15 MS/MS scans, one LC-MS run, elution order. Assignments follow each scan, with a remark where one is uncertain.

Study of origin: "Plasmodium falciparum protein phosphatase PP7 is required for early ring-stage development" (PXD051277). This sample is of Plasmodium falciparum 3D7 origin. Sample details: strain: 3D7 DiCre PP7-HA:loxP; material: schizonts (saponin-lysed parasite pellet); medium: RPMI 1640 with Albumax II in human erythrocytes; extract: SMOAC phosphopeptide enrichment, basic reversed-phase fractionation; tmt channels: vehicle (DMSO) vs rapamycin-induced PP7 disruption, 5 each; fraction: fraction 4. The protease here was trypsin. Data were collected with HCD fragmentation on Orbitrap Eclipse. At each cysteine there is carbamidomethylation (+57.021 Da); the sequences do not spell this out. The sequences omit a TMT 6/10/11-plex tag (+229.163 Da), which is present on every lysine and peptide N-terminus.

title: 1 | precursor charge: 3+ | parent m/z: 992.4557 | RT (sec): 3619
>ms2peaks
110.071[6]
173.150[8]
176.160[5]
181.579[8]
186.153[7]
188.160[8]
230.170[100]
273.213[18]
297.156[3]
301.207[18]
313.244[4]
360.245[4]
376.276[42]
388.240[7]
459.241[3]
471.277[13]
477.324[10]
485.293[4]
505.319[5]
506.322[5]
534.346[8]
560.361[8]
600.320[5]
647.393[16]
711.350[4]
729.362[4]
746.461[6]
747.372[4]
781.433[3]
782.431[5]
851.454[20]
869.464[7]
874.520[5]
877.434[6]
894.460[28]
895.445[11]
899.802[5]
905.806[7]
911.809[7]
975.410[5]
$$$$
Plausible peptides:
1. ASTEEVS[Phospho]QERSENSIQVS[Phospho]M[Oxidation]TK via the M+1 peak, 0.15
2. AST[Phospho]EEVSQERSENSIQVS[Phospho]M[Oxidation]TK via the M+1 peak, 0.10
3. ASTEEVSQERSENS[Phospho]IQVS[Phospho]M[Oxidation]TK via the M+1 peak, 0.10
4. ASTEEVS[Phospho]QERSENS[Phospho]IQVSM[Oxidation]TK via the M+1 peak, 0.10
The peaks do not settle the modification site.
What each peak is for the leading candidate: [(230.170, "cleaved tag"), (376.276, "y1"), (273.213, "a1"), (301.207, "b1"), (471.277, "b3-H2O"), (477.324, "y2"), (560.361, "y3-CH4SO"), (388.240, "b2"), (600.320, "b4-H2O"), (729.362, "b5-H2O"), (360.245, "a2"), (747.372, "b5")]

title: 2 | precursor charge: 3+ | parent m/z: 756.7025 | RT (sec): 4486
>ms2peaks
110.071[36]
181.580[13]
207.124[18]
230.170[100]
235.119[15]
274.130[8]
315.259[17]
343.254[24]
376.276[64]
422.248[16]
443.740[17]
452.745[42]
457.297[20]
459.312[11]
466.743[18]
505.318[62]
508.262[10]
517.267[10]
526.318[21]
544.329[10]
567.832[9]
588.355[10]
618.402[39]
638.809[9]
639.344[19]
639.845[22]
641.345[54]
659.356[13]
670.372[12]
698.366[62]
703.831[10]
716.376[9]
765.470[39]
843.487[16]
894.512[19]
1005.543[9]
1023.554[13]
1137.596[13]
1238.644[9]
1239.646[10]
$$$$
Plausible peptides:
1. INSN[Deamidated]GPHT[Phospho]NEEFIEK, 0.90
What each peak is: [(230.170, "cleaved tag"), (376.276, "y1"), (505.318, "y2"), (698.366, "b5-H2O"), (641.345, "b4-H2O"), (618.402, "y3"), (765.470, "y4"), (110.071, "imm(H)"), (343.254, "b1"), (526.318, "b3-H2O"), (457.297, "b2"), (894.512, "y5"), (207.124, "int(PH-CO)"), (466.743, "b7-H2O++"), (315.259, "a1"), (235.119, "int(PH)"), (659.356, "b4"), (1137.596, "y7"), (1023.554, "y6"), (517.267, "b8-H3PO4++"), (544.329, "b3"), (638.809, "b10-H3PO4++"), (716.376, "b5"), (1005.543, "y6-H2O")]

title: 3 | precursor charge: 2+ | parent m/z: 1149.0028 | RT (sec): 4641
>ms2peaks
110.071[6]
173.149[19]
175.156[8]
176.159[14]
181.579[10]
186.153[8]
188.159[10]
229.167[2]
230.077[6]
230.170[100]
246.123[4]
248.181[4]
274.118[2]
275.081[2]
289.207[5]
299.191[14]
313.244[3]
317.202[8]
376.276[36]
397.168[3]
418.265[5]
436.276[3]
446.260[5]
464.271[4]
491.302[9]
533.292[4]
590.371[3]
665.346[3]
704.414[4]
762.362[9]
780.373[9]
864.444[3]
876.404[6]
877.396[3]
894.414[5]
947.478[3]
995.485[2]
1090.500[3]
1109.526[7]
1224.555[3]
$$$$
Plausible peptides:
1. SFS[Phospho]NDNVN[Deamidated]NMCNVDK, 0.90
What each peak is: [(230.170, "cleaved tag"), (376.276, "y1"), (762.362, "b5-H3PO4"), (491.302, "y2"), (317.202, "b1"), (1109.526, "y7"), (876.404, "b6-H3PO4"), (446.260, "b2-H2O"), (289.207, "a1"), (704.414, "y4"), (533.292, "b3-H3PO4"), (464.271, "b2"), (1090.500, "b8-H3PO4"), (590.371, "y3"), (864.444, "y5"), (1224.555, "y8"), (436.276, "a2"), (995.485, "y6")]

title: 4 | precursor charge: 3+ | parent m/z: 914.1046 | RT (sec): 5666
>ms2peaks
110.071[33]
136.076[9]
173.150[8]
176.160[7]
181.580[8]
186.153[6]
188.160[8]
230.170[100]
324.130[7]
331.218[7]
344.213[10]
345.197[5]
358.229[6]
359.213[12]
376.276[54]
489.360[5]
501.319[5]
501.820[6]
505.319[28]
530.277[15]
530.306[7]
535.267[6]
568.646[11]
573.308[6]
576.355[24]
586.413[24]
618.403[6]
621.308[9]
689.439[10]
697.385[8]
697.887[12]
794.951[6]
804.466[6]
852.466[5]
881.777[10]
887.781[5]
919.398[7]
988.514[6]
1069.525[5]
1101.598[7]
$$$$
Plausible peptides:
1. EFDS[Phospho]NDITNYNDRNIIEK via the M+2 peak, 0.50
2. EFDSNDIT[Phospho]NYNDRNIIEK via the M+2 peak, 0.20
3. EFDSNDIT[Phospho]N[Deamidated]YNDRNIIEK via the M+1 peak, 0.10
4. EFDSN[Deamidated]DIT[Phospho]NYNDRNIIEK via the M+1 peak, 0.05
What each peak is for the leading candidate: [(230.170, "cleaved tag"), (376.276, "y1"), (505.319, "y2"), (359.213, "b1"), (697.887, "y9++ M+1"), (621.308, "b3"), (136.076, "imm(Y)"), (697.385, "y9++"), (919.398, "b6-H3PO4"), (331.218, "a1"), (618.403, "y3"), (501.820, "y6++ M+1"), (852.466, "y12-H2O++"), (501.319, "y6++")]

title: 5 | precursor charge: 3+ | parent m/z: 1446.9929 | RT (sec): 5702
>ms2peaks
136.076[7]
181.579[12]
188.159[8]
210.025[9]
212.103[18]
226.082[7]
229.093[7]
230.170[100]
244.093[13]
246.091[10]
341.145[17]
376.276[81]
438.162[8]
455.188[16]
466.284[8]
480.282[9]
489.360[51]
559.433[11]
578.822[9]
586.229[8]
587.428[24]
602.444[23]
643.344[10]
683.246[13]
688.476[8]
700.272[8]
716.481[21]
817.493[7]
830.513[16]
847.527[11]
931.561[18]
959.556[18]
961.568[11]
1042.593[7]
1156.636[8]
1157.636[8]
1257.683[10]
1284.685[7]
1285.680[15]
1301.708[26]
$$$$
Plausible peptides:
1. KENEM[Oxidation]NEANNNEDNYS[Phospho]DENNIPNENMNIIK via the M+2 peak, 0.80
2. KENEM[Oxidation]NEANNNEDNY[Phospho]SDENNIPNENMNIIK via the M+2 peak, 0.05
The peaks do not settle the modification site.
What each peak is for the leading candidate: [(230.170, "cleaved tag"), (376.276, "y1"), (489.360, "y2"), (1301.708, "y9"), (587.428, "b1"), (602.444, "y3"), (212.103, "int(PN)"), (931.561, "a4"), (959.556, "b4"), (341.145, "int(PNE)"), (830.513, "b3"), (455.188, "int(PNEN)"), (1285.680, "b7-CH4SO"), (244.093, "int(EN)"), (961.568, "y6"), (847.527, "y5"), (559.433, "a1"), (246.091, "int(NM)"), (480.282, "b4++"), (1157.636, "b6-CH4SO M+1"), (1156.636, "b6-CH4SO"), (586.229, "int(PNENM)"), (700.272, "int(PNENMN)"), (688.476, "a2"), (1284.685, "y9-NH3"), (229.093, "int(NN)"), (226.082, "int(EN-H2O)"), (1042.593, "b5-CH4SO"), (136.076, "imm(Y)")]

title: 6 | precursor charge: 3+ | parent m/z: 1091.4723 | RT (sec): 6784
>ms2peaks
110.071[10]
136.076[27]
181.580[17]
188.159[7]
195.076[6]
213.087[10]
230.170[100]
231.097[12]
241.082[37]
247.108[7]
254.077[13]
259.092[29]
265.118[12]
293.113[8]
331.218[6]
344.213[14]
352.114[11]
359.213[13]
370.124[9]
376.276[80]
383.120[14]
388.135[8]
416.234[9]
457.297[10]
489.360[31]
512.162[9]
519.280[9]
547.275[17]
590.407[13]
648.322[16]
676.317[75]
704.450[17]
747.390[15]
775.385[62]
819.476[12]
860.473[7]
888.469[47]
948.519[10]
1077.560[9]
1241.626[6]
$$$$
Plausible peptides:
1. EGMEVLSS[Phospho]DEEEEEEYEEDNTLK via the M+1 peak, 0.50
2. EGMEVLS[Phospho]SDEEEEEEYEEDNTLK via the M+1 peak, 0.35
3. EGMEVLSSDEEEEEEY[Phospho]EEDNTLK via the M+1 peak, 0.15
The peaks do not settle the modification site.
What each peak is for the leading candidate: [(230.170, "cleaved tag"), (376.276, "y1"), (676.317, "b4"), (775.385, "b5"), (888.469, "b6"), (241.082, "int(EE-H2O)"), (489.360, "y2"), (259.092, "int(EE)"), (136.076, "imm(Y)"), (704.450, "y4"), (547.275, "b3"), (648.322, "a4"), (747.390, "a5"), (344.213, "y4-NH3++"), (590.407, "y3"), (359.213, "b1"), (231.097, "int(EE-CO)"), (819.476, "y5"), (265.118, "int(EY-CO)"), (948.519, "y6"), (519.280, "a3"), (370.124, "int(EEE-H2O)"), (416.234, "b2"), (1077.560, "y7"), (388.135, "int(EEE)"), (293.113, "int(EY)"), (860.473, "a6"), (331.218, "a1")]

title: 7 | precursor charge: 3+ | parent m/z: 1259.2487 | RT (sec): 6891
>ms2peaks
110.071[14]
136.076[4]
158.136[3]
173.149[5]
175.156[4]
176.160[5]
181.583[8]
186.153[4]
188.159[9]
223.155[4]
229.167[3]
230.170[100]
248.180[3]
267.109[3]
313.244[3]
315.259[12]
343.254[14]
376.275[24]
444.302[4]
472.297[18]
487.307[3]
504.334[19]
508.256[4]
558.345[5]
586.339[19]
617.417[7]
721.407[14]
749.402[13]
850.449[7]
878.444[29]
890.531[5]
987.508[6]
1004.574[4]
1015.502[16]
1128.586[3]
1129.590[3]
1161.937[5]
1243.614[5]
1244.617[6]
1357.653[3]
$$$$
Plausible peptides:
1. IENYEHIDNAS[Phospho]S[Phospho]EIS[Phospho]NKENCLIQK, 0.90
What each peak is: [(230.170, "cleaved tag"), (878.444, "b5"), (376.275, "y1"), (586.339, "b3"), (504.334, "y2"), (472.297, "b2"), (1015.502, "b6"), (343.254, "b1"), (721.407, "a4"), (110.071, "imm(H)"), (749.402, "b4"), (315.259, "a1"), (850.449, "a5"), (617.417, "y3"), (987.508, "a6"), (1244.617, "b8 M+1"), (1243.614, "b8"), (558.345, "a3"), (890.531, "y5"), (136.076, "imm(Y)"), (444.302, "a2"), (1004.574, "y6"), (508.256, "b6++"), (1129.590, "b7 M+1"), (267.109, "int(EH)"), (487.307, "y2-NH3"), (1128.586, "b7"), (1357.653, "b9")]

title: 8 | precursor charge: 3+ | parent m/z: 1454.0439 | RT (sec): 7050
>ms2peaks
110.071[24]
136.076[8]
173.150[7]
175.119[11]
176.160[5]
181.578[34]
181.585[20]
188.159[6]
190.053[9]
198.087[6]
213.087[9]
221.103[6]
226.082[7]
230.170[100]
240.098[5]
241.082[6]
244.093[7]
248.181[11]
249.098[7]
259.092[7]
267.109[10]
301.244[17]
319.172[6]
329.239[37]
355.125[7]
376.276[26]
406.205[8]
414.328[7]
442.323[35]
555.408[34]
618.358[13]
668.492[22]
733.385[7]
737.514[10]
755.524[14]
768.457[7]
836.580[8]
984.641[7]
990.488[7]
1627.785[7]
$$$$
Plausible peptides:
1. VILLSVENGNQVNEEENQS[Phospho]QVVLEHEQQEDVLSSGR via the M+2 peak, 0.60
2. VILLS[Phospho]VENGNQVNEEENQSQVVLEHEQQEDVLSSGR via the M+2 peak, 0.10
3. VILLSVEN[Deamidated]GNQVNEEENQS[Phospho]QVVLEHEQQEDVLSSGR via the M+1 peak, 0.05
What each peak is for the leading candidate: [(230.170, "cleaved tag"), (329.239, "b1"), (442.323, "b2"), (555.408, "b3"), (110.071, "imm(H)"), (668.492, "b4"), (301.244, "a1"), (755.524, "b5"), (618.358, "y6"), (175.119, "y1"), (267.109, "int(EH)"), (737.514, "b5-H2O"), (836.580, "b6-H2O"), (406.205, "y4"), (226.082, "int(EN-H2O)"), (249.098, "int(EH-H2O)"), (259.092, "int(EE)"), (414.328, "a2"), (733.385, "y7"), (990.488, "y9"), (244.093, "int(EN)"), (319.172, "y3"), (241.082, "int(EE-H2O)")]

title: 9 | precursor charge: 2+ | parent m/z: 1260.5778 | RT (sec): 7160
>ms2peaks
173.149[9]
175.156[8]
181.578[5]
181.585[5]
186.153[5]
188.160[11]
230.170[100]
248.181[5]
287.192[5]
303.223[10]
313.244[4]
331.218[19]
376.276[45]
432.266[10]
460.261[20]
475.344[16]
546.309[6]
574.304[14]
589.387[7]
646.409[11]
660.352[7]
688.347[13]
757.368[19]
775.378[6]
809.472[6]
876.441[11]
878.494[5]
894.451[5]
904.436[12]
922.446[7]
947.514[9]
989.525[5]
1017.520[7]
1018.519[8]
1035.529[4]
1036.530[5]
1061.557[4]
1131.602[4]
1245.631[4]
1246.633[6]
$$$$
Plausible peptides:
1. TENNSFLLN[Deamidated]NS[Phospho]S[Phospho]YGNVK, 0.60
2. TENNSFLLNN[Deamidated]S[Phospho]S[Phospho]YGNVK, 0.25
What each peak is for the leading candidate: [(230.170, "cleaved tag"), (376.276, "y1"), (460.261, "b2"), (331.218, "b1"), (757.368, "b5-H2O"), (475.344, "y2"), (574.304, "b3"), (688.347, "b4"), (904.436, "b6-H2O"), (646.409, "y4"), (303.223, "a1"), (432.266, "a2"), (1018.519, "b7-H2O M+1"), (1017.520, "b7-H2O"), (660.352, "a4"), (589.387, "y3"), (922.446, "b6"), (809.472, "y5"), (775.378, "b5"), (1246.633, "b9-H2O M+1"), (546.309, "a3"), (878.494, "y6-H3PO4"), (1036.530, "b7 M+1"), (894.451, "a6"), (1245.631, "b9-H2O"), (1035.529, "b7")]

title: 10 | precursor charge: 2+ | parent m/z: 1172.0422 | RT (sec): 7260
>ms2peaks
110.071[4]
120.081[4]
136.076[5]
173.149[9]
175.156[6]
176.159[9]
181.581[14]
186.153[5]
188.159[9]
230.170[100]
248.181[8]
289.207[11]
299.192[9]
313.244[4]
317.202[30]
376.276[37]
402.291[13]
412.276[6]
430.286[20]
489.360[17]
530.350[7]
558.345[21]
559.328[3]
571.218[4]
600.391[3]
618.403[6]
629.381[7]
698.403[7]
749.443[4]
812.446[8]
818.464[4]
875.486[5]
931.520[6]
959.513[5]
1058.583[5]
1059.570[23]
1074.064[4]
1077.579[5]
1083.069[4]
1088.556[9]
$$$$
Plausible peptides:
1. SIQASNFEPS[Phospho]GS[Phospho]MQ[Deamidated]LK, 0.70
What each peak is: [(230.170, "cleaved tag"), (376.276, "y1"), (317.202, "b1"), (558.345, "b3"), (430.286, "b2"), (489.360, "y2"), (402.291, "a2"), (289.207, "a1"), (1088.556, "b8-H2O"), (812.446, "b6-H2O"), (698.403, "b5-H2O"), (629.381, "b4"), (530.350, "a3"), (618.403, "y3"), (412.276, "b2-H2O"), (959.513, "b7-H2O"), (875.486, "y6-H3PO4"), (120.081, "imm(F)"), (749.443, "y4"), (818.464, "y5-H3PO4"), (600.391, "y3-H2O")]

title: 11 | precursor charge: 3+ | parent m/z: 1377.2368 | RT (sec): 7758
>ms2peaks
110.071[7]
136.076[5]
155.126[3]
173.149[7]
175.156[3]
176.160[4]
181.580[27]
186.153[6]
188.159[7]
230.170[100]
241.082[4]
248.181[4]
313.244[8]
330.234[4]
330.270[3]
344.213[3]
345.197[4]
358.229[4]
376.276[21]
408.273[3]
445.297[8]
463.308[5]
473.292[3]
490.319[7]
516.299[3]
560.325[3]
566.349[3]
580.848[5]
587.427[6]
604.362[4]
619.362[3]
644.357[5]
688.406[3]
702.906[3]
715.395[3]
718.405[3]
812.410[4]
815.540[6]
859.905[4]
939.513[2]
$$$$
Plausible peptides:
1. DNGKYS[Phospho]NS[Phospho]EDADM[Oxidation]VGYES[Phospho]ANIEFEMNEK, 0.10
2. DNGKY[Phospho]S[Phospho]NS[Phospho]EDADMVGYESANIEFEM[Oxidation]NEK, 0.10
3. DNGKY[Phospho]S[Phospho]NSEDADM[Oxidation]VGYES[Phospho]ANIEFEMNEK, 0.05
4. DNGKY[Phospho]SNS[Phospho]EDADM[Oxidation]VGYES[Phospho]ANIEFEMNEK, 0.05
The peaks do not settle the modification site.
What each peak is for the leading candidate: [(230.170, "cleaved tag"), (376.276, "y1"), (136.076, "imm(Y)"), (345.197, "b1"), (619.362, "y3")]

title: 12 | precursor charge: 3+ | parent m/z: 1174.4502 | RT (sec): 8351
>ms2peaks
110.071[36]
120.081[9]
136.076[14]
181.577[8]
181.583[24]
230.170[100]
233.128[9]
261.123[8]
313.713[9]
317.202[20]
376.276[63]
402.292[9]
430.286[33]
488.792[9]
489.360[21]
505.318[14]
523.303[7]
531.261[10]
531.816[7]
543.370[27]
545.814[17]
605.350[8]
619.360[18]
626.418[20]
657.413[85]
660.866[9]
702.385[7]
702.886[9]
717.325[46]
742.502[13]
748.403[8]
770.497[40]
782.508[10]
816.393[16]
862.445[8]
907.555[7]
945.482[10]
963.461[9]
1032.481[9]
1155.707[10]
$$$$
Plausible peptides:
1. SLINIHS[Phospho]NFT[Phospho]T[Phospho]EES[Phospho]CDDM[Oxidation]NENEK, 0.99
What each peak is: [(230.170, "cleaved tag"), (657.413, "b4"), (376.276, "y1"), (770.497, "b5"), (110.071, "imm(H)"), (430.286, "b2"), (543.370, "b3"), (317.202, "b1"), (619.360, "y3"), (545.814, "b8-H3PO4++"), (505.318, "y2"), (742.502, "a5"), (945.482, "y6-CH4SO"), (120.081, "imm(F)"), (488.792, "b7-H3PO4++"), (402.292, "a2"), (862.445, "y5"), (748.403, "y4"), (907.555, "b6")]

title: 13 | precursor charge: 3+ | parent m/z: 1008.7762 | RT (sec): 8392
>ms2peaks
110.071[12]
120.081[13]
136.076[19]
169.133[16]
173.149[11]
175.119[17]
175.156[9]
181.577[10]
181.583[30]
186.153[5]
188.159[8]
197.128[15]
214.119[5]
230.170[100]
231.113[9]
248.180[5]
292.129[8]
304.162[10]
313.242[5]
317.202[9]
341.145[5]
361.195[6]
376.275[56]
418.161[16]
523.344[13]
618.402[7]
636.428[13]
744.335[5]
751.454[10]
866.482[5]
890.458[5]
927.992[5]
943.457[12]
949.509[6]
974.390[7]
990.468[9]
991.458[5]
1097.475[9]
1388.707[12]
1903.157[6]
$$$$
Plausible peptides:
1. SENS[Phospho]DDDVNRS[Phospho]YLCIDDIFK via the M+1 peak, 0.40
2. SENS[Phospho]DDDVNRSY[Phospho]LCIDDIFK via the M+1 peak, 0.40
The peaks do not settle the modification site.
What each peak is for the leading candidate: [(230.170, "cleaved tag"), (376.275, "y1"), (136.076, "imm(Y)"), (120.081, "imm(F)"), (636.428, "y3"), (523.344, "y2"), (751.454, "y4"), (317.202, "b1"), (974.390, "b7-H3PO4"), (866.482, "y5"), (744.335, "b5-H3PO4")]

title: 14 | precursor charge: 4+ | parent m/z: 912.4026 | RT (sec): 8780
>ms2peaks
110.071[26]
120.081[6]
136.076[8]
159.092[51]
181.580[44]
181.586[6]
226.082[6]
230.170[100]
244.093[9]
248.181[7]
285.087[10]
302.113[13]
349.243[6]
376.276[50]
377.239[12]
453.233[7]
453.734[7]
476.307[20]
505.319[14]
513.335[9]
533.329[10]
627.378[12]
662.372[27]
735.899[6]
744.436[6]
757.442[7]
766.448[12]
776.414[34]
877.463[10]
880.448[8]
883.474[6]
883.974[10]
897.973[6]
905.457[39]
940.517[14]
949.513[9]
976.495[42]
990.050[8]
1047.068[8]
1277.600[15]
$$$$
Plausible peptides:
1. FVGENEAWDVIS[Phospho]NIS[Phospho]KYS[Phospho]S[Phospho]DNHK, 0.25
2. FVGENEAWDVIS[Phospho]NISKY[Phospho]S[Phospho]S[Phospho]DNHK, 0.20
3. FVGENEAWDVIS[Phospho]NIS[Phospho]KY[Phospho]SS[Phospho]DNHK, 0.20
4. FVGENEAWDVIS[Phospho]NIS[Phospho]KY[Phospho]S[Phospho]SDNHK, 0.20
The peaks do not settle the modification site.
What each peak is for the leading candidate: [(230.170, "cleaved tag"), (159.092, "imm(W)"), (376.276, "y1"), (976.495, "b7"), (905.457, "b6"), (776.414, "b5"), (662.372, "b4"), (110.071, "imm(H)"), (476.307, "b2"), (1277.600, "b9"), (302.113, "int(WD)"), (377.239, "b1"), (627.378, "y3"), (533.329, "b3"), (877.463, "a6"), (244.093, "int(EN)"), (513.335, "y2"), (136.076, "imm(Y)"), (349.243, "a1"), (226.082, "int(EN-H2O)"), (120.081, "imm(F)")]

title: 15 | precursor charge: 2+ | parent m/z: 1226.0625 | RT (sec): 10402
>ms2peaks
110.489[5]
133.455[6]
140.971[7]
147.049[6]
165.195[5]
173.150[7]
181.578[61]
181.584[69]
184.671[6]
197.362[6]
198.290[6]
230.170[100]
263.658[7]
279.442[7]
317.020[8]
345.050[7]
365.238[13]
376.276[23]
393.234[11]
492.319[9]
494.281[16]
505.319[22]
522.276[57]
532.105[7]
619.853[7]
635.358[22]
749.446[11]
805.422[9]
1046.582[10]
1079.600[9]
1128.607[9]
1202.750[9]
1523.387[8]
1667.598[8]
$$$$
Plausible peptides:
1. YELIS[Phospho]LDT[Phospho]LLS[Phospho]NDEK, 0.60
What each peak is: [(230.170, "cleaved tag"), (522.276, "b2"), (376.276, "y1"), (505.319, "y2"), (635.358, "b3"), (494.281, "a2"), (365.238, "a1"), (393.234, "b1")]